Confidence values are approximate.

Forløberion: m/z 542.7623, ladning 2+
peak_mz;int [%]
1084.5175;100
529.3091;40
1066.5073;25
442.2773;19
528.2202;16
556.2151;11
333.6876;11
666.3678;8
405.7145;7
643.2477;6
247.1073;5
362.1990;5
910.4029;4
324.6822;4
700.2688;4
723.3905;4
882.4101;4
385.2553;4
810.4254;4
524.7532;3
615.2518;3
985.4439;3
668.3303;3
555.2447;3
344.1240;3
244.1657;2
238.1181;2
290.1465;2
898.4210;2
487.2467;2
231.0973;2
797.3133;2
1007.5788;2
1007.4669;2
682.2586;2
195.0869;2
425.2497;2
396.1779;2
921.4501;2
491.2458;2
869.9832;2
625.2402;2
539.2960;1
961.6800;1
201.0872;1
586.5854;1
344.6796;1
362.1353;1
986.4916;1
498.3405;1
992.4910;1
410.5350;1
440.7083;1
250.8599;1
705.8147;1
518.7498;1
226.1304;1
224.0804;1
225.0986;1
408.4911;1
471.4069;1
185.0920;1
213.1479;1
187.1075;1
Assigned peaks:
385.2553  y3 +PIR
442.2773  y4 +G
529.3091  y5 +S
666.3678  y6 +H
333.6876  y6^2
723.3905  y7 +G
362.1990  y7^2
810.4254  y8 +S
405.7145  y8^2
487.2467  y9^2 +Y
362.1353  b3 +(-17.03)-QYS
556.2151  b5 +GH
643.2477  b6 +S
700.2688  b7 +G
910.4029  b9 +PI
425.2497  y4-NH3
324.6822  y6-H2O^2
344.1240  b3-H2O
625.2402  b6-H2O
682.2586  b7-H2O
247.1073  a2
528.2202  a5
615.2518  a6
882.4101  a9
1084.5175  p
195.0869  int GH
225.0986  int HS
Match: (-17.03)-QYSGHSGPIR
Est. probability: 0.99
Theoretical neutral mass: 1083.5098 Da | Precursor mass error: +0.3 ppm | Backbone bonds with an ion: 8 of 9 | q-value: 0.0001 | Protein's organism: Saccharomyces cerevisiae | Order not shown by the fragments: P8-I9

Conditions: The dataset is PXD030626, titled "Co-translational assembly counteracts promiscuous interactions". The biological material was derived from Saccharomyces cerevisiae. Recorded for this sample: material: affinity pull-down eluate. Cleaved with trypsin. The measurements were made on Orbitrap Fusion Lumos. These are deconvoluted peaks, so an ion of higher charge, the precursor included, can appear at its 1+ m/z.